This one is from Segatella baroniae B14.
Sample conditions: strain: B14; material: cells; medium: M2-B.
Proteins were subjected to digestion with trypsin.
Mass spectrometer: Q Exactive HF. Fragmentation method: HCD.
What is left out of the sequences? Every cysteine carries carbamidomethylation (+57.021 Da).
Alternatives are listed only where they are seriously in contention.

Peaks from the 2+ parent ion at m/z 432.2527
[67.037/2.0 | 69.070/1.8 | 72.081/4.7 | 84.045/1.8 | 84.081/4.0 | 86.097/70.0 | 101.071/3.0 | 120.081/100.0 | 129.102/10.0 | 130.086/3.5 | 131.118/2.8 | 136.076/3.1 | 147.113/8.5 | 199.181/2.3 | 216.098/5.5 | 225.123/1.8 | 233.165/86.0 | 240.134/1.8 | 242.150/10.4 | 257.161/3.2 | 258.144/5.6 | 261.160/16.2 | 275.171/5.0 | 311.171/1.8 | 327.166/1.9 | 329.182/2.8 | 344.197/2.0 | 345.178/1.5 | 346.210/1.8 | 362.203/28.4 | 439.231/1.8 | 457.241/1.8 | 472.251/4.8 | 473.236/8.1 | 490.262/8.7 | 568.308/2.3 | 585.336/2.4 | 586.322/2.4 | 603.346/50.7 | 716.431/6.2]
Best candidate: FILQSQK - 99%
PTMs: none
Monoisotopic mass: 862.4913 Da
Error: -0.5 ppm
Taxon: Segatella baroniae
Residues whose order the peaks leave open: none
Fragment ions: y1 147.113; y2 275.171; y3 362.203; y4 490.262; y5 603.346; y6 716.431; b2 261.160; y1-H2O 129.102; y1-NH3 130.086; y2-H2O 257.161; y2-NH3 258.144; y3-NH3 345.178; y4-H2O 472.251; y4-NH3 473.236; y5-H2O 585.336; y5-NH3 586.322; a2 233.165; int(QS) 216.098; int(LQ) 242.150; int(LQS-H2O) 311.171; int(LQS) 329.182; int(LQSQ) 457.241; imm Q-NH3 84.045; imm K-NH3 84.081; imm L/I 86.097; imm Q 101.071; imm F 120.081